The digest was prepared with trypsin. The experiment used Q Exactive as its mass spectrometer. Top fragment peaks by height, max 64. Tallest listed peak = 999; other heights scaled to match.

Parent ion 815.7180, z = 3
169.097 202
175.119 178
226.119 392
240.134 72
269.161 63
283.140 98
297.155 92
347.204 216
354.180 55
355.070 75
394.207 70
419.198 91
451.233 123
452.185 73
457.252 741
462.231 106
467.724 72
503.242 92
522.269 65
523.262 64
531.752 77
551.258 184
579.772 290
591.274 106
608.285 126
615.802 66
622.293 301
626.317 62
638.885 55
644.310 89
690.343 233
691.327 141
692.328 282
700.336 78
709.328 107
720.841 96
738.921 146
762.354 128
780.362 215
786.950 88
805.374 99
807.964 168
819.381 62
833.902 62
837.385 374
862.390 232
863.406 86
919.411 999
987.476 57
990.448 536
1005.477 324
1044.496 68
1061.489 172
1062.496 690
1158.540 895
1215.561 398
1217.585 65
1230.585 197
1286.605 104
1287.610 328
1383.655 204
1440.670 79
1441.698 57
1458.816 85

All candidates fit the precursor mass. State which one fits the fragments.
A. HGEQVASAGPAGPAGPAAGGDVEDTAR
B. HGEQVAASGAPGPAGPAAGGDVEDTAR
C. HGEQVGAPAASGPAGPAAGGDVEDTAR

A, that is, HGEQVASAGPAGPAGPAAGGDVEDTAR. Counting the matched b and y ions gives 35 for A, 33 for B and 29 for C.

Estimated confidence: 99%
Peak identities: 169.097 internal PA; 175.119 y1; 226.119 internal AGP; 240.134 internal PAA; 283.140 internal GPAG; 297.155 internal AGPA; 347.204 y3; 354.180 internal PAAGG; 394.207 internal PAGPA; 419.198 b9++; 451.233 internal PAGPAG; 452.185 b4; 462.231 y4; 467.724 b10++; 503.242 b11++; 523.262 a5; 531.752 b12++; 551.258 b5; 579.772 y12++; 591.274 y5; 608.285 y13++; 615.802 b14++; 622.293 b6; 644.310 b15++; 690.343 y6; 692.328 y15++; 709.328 b7; 720.841 y16++; 762.354 b8-H2O; 780.362 b8; 805.374 y7; 819.381 b9-H2O; 837.385 b9; 862.390 y8; 919.411 y9; 990.448 y10; 1005.477 b11; 1044.496 b12-H2O; 1061.489 y11; 1062.496 b12; 1158.540 y12; 1215.561 y13; 1230.585 b14; 1286.605 y14; 1287.610 b15; 1383.655 y15; 1440.670 y16